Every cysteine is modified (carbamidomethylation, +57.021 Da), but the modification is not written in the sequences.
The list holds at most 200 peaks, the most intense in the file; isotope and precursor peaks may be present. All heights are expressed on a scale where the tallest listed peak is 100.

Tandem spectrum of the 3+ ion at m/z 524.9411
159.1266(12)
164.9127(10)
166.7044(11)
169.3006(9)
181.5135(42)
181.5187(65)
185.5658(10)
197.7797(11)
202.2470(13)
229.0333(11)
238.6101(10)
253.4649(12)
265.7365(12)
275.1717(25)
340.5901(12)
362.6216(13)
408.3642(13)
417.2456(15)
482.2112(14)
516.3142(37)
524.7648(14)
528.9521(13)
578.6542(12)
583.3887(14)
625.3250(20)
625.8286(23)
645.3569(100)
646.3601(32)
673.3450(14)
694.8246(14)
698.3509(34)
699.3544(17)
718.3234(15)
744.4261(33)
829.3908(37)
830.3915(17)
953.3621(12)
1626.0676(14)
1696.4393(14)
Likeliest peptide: LPEPFNMVEVELR (prob. 90%)
Modified residues: none
Calculated monoisotopic mass: 1571.8018 Da
Error: -0.2 ppm
Explained intensity: 42%
Observed mass: 1571.801 Da
Annotation: 417.2456 y3, 516.3142 y4, 645.3569 y5, 646.3601 y5+i, 698.3509 b6, 699.3544 b6+i, 718.3234 internal PFNMVE, 744.4261 y6, 829.3908 b7, 830.3915 b7+i

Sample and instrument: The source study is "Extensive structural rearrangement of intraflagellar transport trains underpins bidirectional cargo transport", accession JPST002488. Taxonomy: Chlamydomonas reinhardtii. Recorded for this sample: strain: CC-4422 (dhc1b-3, mt+); genotype: dhc1b-3 temperature-sensitive dynein-2 heavy chain mutant; material: cilia; treatment: 34 °C for 10 hours, in situ DSSO cross-linking; medium: Tris-acetate-phosphate (TAP); extract: DSSO cross-linked peptides, size exclusion chromatography fraction; fraction: SEC C4. The proteins had been digested by trypsin. These spectra were measured on Orbitrap Eclipse.